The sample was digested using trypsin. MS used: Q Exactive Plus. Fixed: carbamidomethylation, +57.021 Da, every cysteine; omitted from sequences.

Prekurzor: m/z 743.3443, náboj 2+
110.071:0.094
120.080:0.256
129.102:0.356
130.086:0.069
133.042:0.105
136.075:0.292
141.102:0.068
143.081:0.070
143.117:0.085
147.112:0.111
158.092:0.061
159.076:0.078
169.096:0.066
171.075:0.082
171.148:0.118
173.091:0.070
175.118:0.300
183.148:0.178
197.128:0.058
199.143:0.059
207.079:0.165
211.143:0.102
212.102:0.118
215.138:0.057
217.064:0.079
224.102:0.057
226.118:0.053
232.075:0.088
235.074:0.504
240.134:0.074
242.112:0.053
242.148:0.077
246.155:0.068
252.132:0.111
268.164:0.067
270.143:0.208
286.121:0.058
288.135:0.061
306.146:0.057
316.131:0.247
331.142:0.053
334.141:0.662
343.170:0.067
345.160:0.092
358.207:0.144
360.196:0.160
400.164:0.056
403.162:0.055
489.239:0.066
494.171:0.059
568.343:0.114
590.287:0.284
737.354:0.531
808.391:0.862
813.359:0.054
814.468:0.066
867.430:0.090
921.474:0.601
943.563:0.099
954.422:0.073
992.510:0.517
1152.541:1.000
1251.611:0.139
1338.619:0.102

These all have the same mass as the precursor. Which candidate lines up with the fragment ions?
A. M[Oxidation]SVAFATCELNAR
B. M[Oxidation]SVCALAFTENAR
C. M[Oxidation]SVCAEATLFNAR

The answer is B. b and y ions with a match: 7 for A, 14 for B and 10 for C.

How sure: almost certain
Peaks accounted for: 120.080 = imm F; 133.042 = imm C(cam); 158.092 = y1-NH3; 171.075 = b2-CH4SO; 175.118 = y1; 207.079 = a2; 217.064 = b2-H2O; 232.075 = int CA; 235.074 = b2; 246.155 = y2; 270.143 = b3-CH4SO; 306.146 = a3; 316.131 = b3-H2O; 331.142 = int VCA; 334.141 = b3; 343.170 = y3-NH3; 345.160 = int CAL; 360.196 = y3; 489.239 = y4; 494.171 = b4; 590.287 = y5; 737.354 = y6; 808.391 = y7; 921.474 = y8; 992.510 = y9; 1152.541 = y10; 1251.611 = y11